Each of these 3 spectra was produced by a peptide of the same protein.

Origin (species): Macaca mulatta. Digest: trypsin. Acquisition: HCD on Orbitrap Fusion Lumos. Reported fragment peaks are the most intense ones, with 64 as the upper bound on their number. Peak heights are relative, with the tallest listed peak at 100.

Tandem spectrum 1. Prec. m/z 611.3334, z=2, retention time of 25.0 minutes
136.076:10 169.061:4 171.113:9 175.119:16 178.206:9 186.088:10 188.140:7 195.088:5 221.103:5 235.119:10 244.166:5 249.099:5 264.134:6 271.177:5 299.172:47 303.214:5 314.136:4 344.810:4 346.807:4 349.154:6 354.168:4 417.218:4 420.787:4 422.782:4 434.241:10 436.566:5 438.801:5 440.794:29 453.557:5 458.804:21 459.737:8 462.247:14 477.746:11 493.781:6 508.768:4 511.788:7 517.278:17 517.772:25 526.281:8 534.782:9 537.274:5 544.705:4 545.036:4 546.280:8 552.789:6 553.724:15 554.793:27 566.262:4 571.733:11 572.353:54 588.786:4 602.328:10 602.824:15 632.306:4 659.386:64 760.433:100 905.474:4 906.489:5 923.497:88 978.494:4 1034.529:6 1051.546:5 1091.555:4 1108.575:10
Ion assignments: 175.119 (y1 +R) | 303.214 (y2 +K) | 572.353 (y5 +PTA) | 659.386 (y6 +S) | 760.433 (y7 +T) | 923.497 (y8 +Y) | 462.247 (y8^2) | 1051.546 (y9 +Q) | 526.281 (y9^2) | 1108.575 (y10 +G) | 554.793 (y10^2) | 171.113 (b2 +LG) | 299.172 (b3 +Q) | 1034.529 (y9-NH3) | 517.278 (y9-H2O^2) | 517.772 (y9-NH3^2) | 1091.555 (y10-NH3) | 546.280 (y10-NH3^2) | 632.306 (b6-H2O) | 271.177 (a3) | 602.328 (prec-H2O^2) | 602.824 (prec-NH3^2) | 186.088 (int. GQ) | 349.154 (int. GQY) | 136.076 (imm(Y))
Best candidate: LGQYTSPTAKR
Confidence: 99%
Alternative assignments: nothing close

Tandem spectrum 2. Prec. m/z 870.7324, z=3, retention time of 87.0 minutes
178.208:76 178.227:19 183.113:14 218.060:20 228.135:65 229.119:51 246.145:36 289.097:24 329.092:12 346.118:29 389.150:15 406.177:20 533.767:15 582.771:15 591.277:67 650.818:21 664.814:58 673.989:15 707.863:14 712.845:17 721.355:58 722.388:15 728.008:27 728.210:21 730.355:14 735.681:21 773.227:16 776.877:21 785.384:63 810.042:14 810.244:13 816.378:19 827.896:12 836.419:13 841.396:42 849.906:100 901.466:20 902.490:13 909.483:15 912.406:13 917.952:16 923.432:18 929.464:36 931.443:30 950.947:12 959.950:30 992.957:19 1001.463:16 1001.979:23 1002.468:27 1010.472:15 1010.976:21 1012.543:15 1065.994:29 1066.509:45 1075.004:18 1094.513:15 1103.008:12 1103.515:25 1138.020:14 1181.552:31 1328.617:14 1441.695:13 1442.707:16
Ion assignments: 246.145 (y2 +QV) | 406.177 (y3 +C(+57.02)) | 816.378 (b7) | 929.464 (b8 +L) | 533.767 (b9^2 +H) | 1181.552 (b10 +D) | 591.277 (b10^2) | 1328.617 (b11 +F) | 664.814 (b11^2) | 1441.695 (b12 +L) | 721.355 (b12^2) | 785.384 (b13^2 +Q) | 849.906 (b14^2 +E) | 931.443 (b15^2 +Y) | 959.950 (b16^2 +G) | 1010.472 (b17^2 +T) | 1103.008 (b19^2 +QG) | 228.135 (y2-H2O) | 229.119 (y2-NH3) | 389.150 (y3-NH3) | 582.771 (b10-NH3^2) | 712.845 (b12-NH3^2) | 776.877 (b13-NH3^2) | 841.396 (b14-NH3^2) | 950.947 (b16-H2O^2) | 1001.463 (b17-H2O^2) | 1065.994 (b18-NH3^2) | 1094.513 (b19-NH3^2) | 901.466 (a8) | 218.060 (int. GC(+57.02)) | 289.097 (int. C(+57.02)Q) | 346.118 (int. QGC(+57.02)) | 1010.976 (b17^2 isotope) | 1103.515 (b19^2 isotope) | 1442.707 (b12 isotope)
Best candidate: QRAAC(+57.02)TQLHDFLQEYGTQGC(+57.02)QV
Confidence: 99%
Alternative assignments: nothing close

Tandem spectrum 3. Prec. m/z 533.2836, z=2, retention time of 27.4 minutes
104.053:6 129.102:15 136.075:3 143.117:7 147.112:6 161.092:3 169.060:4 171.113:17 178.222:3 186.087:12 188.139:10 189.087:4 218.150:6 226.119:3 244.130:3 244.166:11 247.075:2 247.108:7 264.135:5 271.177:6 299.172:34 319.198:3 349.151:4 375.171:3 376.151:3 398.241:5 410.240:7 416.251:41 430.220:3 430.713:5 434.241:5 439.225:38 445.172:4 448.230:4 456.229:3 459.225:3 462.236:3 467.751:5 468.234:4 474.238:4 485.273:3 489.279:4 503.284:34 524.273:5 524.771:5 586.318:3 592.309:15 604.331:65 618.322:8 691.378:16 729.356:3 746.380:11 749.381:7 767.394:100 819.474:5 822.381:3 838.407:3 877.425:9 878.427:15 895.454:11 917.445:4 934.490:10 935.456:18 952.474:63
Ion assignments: 147.112 (y1 +K) | 218.150 (y2 +A) | 319.198 (y3 +T) | 416.251 (y4 +P) | 503.284 (y5 +S) | 604.331 (y6 +T) | 767.394 (y7 +Y) | 895.454 (y8 +Q) | 448.230 (y8^2) | 952.474 (y9 +G) | 171.113 (b2 +LG) | 299.172 (b3 +Q) | 462.236 (b4 +Y) | 129.102 (y1-H2O) | 398.241 (y4-H2O) | 485.273 (y5-H2O) | 586.318 (y6-H2O) | 749.381 (y7-H2O) | 878.427 (y8-NH3) | 439.225 (y8-H2O^2) | 935.456 (y9-NH3) | 729.356 (b7-H2O) | 143.117 (a2) | 271.177 (a3) | 434.241 (a4) | 524.273 (prec-H2O^2) | 524.771 (prec-NH3^2) | 161.092 (int. TS-CO) | 186.087 (int. GQ) | 189.087 (int. TS) | 349.151 (int. GQY) | 136.075 (imm(Y))
Best candidate: LGQYTSPTAK
Confidence: 99%
Alternative assignments: nothing close
Looks chimeric with: MDKVGQYPK, 2+, precursor 533.27. Ions: 244.166 (y2) | 247.075 (b2) | 375.171 (b3) | 474.238 (b4) | 592.309 (y5) | 691.378 (y6) | 819.474 (y7) | 822.381 (b7)

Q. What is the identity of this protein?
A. Uncharacterized protein (LOC723314, H9H2P7).